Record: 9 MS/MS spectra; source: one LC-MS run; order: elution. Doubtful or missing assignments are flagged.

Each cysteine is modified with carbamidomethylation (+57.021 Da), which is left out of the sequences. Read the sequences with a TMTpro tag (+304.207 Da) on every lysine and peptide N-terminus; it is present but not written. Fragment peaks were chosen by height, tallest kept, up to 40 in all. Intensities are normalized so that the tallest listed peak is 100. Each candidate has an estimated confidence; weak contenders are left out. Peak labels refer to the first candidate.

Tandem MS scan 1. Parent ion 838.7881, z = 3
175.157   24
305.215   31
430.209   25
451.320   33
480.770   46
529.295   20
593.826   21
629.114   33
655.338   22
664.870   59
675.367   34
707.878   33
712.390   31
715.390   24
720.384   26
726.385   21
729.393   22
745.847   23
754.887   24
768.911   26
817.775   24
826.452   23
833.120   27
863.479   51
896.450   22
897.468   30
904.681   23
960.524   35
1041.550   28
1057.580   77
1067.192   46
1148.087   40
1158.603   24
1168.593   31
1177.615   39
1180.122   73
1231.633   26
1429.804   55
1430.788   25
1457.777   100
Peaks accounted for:
* 451.320 = y1
* 863.479 = y5
* 960.524 = y6
* 480.770 = y6^2
* 1057.580 = y7
* 529.295 = y7^2
* 1041.550 = y17^2
* 1457.777 = b11
* 729.393 = b11^2
* 826.452 = b13^2
* 720.384 = b11-H2O^2
* 768.911 = b12-H2O^2
* 833.120 = parent-NH3^3
* 305.215 = whole tag
Top hit: QGANSRPVNQTPPPEGEK (prob. 90%)
Modified residues: only the fixed ones | Matched intensity: 40% | Cleavages seen: 5 of 17 | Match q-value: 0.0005 | From protein: Tumor necrosis factor receptor superfamily member 16 (NGFR, P08138) | Order taken from the database: G2-T11, P14-E17

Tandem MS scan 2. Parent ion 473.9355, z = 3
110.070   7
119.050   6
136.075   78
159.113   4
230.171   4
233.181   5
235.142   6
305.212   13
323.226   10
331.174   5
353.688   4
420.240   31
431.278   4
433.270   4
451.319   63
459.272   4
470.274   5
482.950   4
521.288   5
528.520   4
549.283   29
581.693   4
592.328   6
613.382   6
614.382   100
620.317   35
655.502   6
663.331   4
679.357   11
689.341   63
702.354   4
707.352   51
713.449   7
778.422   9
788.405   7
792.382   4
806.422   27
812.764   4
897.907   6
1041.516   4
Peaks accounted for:
* 451.319 = y1
* 614.382 = y2
* 713.449 = y3
* 420.240 = b1
* 549.283 = b2
* 620.317 = b3
* 707.352 = b4
* 806.422 = b5
* 689.341 = b4-H2O
* 788.405 = b5-H2O
* 521.288 = a2
* 592.328 = a3
* 679.357 = a4
* 778.422 = a5
* 136.075 = imm. Y
* 305.212 = whole tag
Top hit: DEASVYK (prob. 99%)
Modified residues: only the fixed ones | Matched intensity: 82% | Cleavages seen: 6 of 6 | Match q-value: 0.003 | From protein: Protein O-GlcNAcase (OGA, O60502) | Order taken from the database: none

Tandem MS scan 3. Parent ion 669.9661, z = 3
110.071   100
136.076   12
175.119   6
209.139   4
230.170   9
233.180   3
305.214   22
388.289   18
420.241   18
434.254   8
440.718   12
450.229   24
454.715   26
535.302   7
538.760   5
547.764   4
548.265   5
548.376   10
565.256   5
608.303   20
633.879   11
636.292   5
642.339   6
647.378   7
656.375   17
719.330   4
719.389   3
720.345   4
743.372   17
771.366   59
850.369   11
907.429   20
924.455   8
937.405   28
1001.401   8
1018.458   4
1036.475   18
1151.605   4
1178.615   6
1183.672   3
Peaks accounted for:
* 175.119 = y1
* 450.229 = y4
* 565.256 = y5
* 636.292 = y6
* 1001.401 = y9
* 420.241 = b1
* 608.303 = b3
* 771.366 = b4
* 454.715 = b5^2
* 547.764 = b7^2
* 850.369 = y8-CH4SO
* 937.405 = y9-CH4SO
* 1036.475 = y10-CH4SO
* 538.760 = b7-H2O^2
* 743.372 = a4
* 110.071 = imm. H
* 136.076 = imm. Y
* 305.214 = whole tag
* 548.265 = b7^2 M+1
Top hit: DMGYHVSM[Oxidation]MADSTSR (prob. 50%); else DMGYHVSMM[Oxidation]ADSTSR (prob. 45%)
From protein: V-type proton ATPase catalytic subunit A (ATP6V1A, P38606)

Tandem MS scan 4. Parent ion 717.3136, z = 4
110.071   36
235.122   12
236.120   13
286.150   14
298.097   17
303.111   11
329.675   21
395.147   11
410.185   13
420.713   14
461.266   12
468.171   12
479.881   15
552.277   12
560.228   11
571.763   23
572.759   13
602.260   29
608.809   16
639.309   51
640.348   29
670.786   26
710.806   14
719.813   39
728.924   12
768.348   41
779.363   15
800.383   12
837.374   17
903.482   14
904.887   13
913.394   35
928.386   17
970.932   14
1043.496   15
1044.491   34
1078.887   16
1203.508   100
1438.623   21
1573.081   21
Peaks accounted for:
* 640.348 = y5
* 800.383 = y6
* 1043.496 = y8
* 1203.508 = y9
* 602.260 = y9^2
* 670.786 = y10^2
* 479.881 = y11^3
* 913.394 = y15^2
* 552.277 = b2
* 639.309 = b3
* 768.348 = b4
* 928.386 = b5
* 286.150 = y2-NH3
* 710.806 = y11-NH3^2
* 904.887 = y15-NH3^2
* 298.097 = HC internal
* 395.147 = PHC internal
* 110.071 = imm. H
Top hit: SCSECLTATDPHCGWCHSLQR (prob. 99%)
Modified residues: only the fixed ones | Matched intensity: 57% | Cleavages seen: 11 of 20 | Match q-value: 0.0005 | From protein: Plexin-C1 (PLXNC1, O60486) | Order taken from the database: S1-C2, T7-D10, G14-W15, H17-R21

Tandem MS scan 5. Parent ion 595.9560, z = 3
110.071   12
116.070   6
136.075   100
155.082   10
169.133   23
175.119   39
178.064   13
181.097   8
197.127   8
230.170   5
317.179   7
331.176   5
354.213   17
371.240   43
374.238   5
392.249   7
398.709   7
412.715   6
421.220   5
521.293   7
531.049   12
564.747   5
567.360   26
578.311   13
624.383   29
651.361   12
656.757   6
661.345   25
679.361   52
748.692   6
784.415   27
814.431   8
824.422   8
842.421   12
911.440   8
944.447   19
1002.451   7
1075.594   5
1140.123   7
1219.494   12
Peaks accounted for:
* 175.119 = y1
* 371.240 = y3
* 567.360 = y5
* 624.383 = y6
* 784.415 = y7
* 944.447 = y8
* 392.249 = b1
* 521.293 = b2
* 578.311 = b3
* 679.361 = b4
* 842.421 = b5
* 1002.451 = b6
* 1219.494 = b8
* 354.213 = y3-NH3
* 661.345 = b4-H2O
* 824.422 = b5-H2O
* 651.361 = a4
* 814.431 = a5
* 155.082 = GP internal
* 169.133 = PV-CO internal
* 197.127 = PV internal
* 136.075 = imm. Y
Top hit: SEGTYCCGPVPVR (prob. 99%)
Modified residues: only the fixed ones | Matched intensity: 80% | Cleavages seen: 10 of 12 | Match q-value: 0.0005 | From protein: Protein-glutamine gamma-glutamyltransferase 2 (TGM2, P21980) | Order taken from the database: P9-V10, P11-V12

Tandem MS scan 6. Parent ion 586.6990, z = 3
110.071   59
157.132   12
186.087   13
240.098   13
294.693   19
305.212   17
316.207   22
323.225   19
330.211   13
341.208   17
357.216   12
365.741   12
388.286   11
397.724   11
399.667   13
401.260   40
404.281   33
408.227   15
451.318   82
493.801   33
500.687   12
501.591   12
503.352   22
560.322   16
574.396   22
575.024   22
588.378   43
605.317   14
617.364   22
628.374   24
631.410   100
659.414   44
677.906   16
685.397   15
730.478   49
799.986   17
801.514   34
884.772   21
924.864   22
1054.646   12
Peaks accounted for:
* 451.318 = y1
* 588.378 = y2
* 294.693 = y2^2
* 659.414 = y3
* 330.211 = y3^2
* 628.374 = y10^2
* 677.906 = y11^2
* 404.281 = b1
* 503.352 = b2
* 631.410 = b4
* 730.478 = b5
* 801.514 = b6
* 186.087 = AN internal
* 110.071 = imm. H
* 305.212 = whole tag
Top hit: VVAGVANALAHK (prob. 99%)
Modified residues: only the fixed ones | Matched intensity: 57% | Cleavages seen: 8 of 11 | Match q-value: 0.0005 | Order taken from the database: A3-G4, N7-L9

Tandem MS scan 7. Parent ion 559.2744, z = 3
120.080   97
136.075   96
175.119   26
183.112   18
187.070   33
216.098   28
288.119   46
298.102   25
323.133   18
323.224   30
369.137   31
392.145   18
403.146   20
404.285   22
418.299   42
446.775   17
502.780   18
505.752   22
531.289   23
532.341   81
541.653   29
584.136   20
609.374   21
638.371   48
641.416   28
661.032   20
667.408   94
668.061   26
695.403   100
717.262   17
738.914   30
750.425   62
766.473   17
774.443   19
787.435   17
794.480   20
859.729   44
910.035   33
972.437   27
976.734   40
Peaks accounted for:
* 418.299 = b1
* 532.341 = b2
* 695.403 = b3
* 794.480 = b4
* 216.098 = y2-H2O
* 288.119 = y3-NH3
* 717.262 = y7-H2O
* 667.408 = a3
* 766.473 = a4
* 187.070 = EG internal
* 392.145 = FDE internal
* 120.080 = imm. F
* 136.075 = imm. Y
Top hit: LNYVFDEGEANT (prob. 90%)
Modified residues: only the fixed ones | Matched intensity: 48% | Cleavages seen: 4 of 11 | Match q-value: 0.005 | From protein: PI-PLC X domain-containing protein 3 (PLCXD3, Q63HM9) | Order taken from the database: F5-T12

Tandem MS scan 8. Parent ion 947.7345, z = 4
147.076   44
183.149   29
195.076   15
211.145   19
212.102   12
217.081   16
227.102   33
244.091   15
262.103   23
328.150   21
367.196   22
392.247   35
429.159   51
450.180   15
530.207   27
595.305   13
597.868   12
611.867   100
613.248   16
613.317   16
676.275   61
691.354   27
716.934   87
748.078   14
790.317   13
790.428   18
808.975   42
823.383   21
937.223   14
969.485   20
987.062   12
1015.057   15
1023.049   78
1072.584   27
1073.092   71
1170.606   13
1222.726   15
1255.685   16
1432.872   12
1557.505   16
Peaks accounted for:
* 147.076 = y1
* 262.103 = y2
* 450.180 = y4
* 676.275 = y6
* 790.317 = y7
* 392.247 = b1
* 691.354 = b4
* 790.428 = b5
* 1222.726 = b6
* 611.867 = b6^2
* 1432.872 = b8
* 716.934 = b8^2
* 808.975 = b10^2
* 1023.049 = b14^2
* 1072.584 = b15^2
* 244.091 = y2-H2O
* 1255.685 = b19-H2O^2
* 183.149 = PL-CO internal
* 211.145 = PL internal
* 212.102 = NP internal
* 217.081 = DT internal
* 227.102 = PE internal
* 328.150 = PET internal
* 429.159 = PDTD internal
* 530.207 = PETSD internal
* 613.248 = PSPDTD internal
* 613.317 = PLSSVE internal
Top hit: SPSDVKPLPSPDTDVPLSSVEIENPETSDQ (prob. 90%)
Modified residues: only the fixed ones | Matched intensity: 77% | Cleavages seen: 13 of 29 | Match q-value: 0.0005 | From protein: Glycophorin-A (GYPA, P02724) | Order taken from the database: P2-D4, P7-L8, P9-S10, P11-D14, P16-E23, P25-E26, T27-S28

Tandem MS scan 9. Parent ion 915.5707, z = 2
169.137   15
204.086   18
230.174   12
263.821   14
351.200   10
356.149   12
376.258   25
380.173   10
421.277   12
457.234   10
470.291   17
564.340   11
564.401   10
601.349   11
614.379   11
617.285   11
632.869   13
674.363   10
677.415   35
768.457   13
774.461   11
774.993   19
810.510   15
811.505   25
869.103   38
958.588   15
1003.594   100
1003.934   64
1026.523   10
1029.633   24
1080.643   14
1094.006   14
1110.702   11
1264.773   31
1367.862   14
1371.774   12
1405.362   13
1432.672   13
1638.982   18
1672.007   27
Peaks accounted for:
* 1367.862 = y13
* 376.258 = b1
* 677.415 = b4
* 774.461 = b5
Top hit: ASITPGTILIILTGR (prob. 90%)
Modified residues: only the fixed ones | Matched intensity: 11% | Cleavages seen: 4 of 14 | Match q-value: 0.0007 | From protein: Large ribosomal subunit protein eL6 (RPL6, Q02878) | Order taken from the database: I3-T4, G6-R15

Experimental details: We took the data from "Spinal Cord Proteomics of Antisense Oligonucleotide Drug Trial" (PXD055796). Biological source: Homo sapiens. Urea lysis, LysC/trypsin digestion, HLB desalting, TMT labelling with a pooled internal standard per batch, high-pH reversed-phase offline fractionation, nano C18 180-min gradient, data-dependent HCD MS/MS on Orbitrap Astral. Sample conditions: run type: fraction series; material: spinal cord tissue; extract: high-pH reversed-phase peptide fraction; fraction: 60. enzyme=trypsin. Instrument: Orbitrap Astral, HCD.